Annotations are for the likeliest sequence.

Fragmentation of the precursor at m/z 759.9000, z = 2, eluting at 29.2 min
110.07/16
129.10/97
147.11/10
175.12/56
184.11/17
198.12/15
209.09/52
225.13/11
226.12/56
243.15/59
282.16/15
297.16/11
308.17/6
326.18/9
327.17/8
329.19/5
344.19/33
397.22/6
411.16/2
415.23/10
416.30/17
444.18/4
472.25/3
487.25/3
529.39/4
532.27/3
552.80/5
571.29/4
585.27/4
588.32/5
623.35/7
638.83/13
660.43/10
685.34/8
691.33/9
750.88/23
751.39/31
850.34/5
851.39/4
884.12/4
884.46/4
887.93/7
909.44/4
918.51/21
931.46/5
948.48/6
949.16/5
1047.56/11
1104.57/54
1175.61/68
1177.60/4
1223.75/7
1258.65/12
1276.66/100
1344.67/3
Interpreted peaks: y1 +R at 175.12, y3 +KI at 416.30, y4 +I at 529.39, y5 +M at 660.43, y7 +EE at 918.51, y8 +E at 1047.56, y9 +G at 1104.57, y9 2+ at 552.80, y10 +A at 1175.61, y10 2+ at 588.32, y11 +T at 1276.66, y11 2+ at 638.83, b2 +NK at 243.15, b3 +T at 344.19, b4 +A at 415.23, b5 +G at 472.25, b12 at 1344.67, y11-H2O at 1258.65, b2-H2O at 225.13, b2-NH3 at 226.12, b3-H2O at 326.18, b3-NH3 at 327.17, b4-H2O at 397.22, precursor-H2O 2+ at 750.88, precursor-NH3 2+ at 751.39
Ranking: {"NKTAGEEEMIKIR": "very high"}
Molecular formula: C63H111N19O22S | Protein: Protein FRG1 (Frg1, P97376) | Protein's organism: Mus musculus | Residues whose order the peaks leave open: N1-K2, K11-I12

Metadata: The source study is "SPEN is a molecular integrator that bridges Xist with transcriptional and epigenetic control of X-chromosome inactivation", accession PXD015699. Taxonomy: Mus musculus. Recorded for this sample: material: nuclear extract; extract: GFP-trap immunoprecipitate. Digested with trypsin. Which instrument and fragmentation? Q Exactive HF-X and HCD.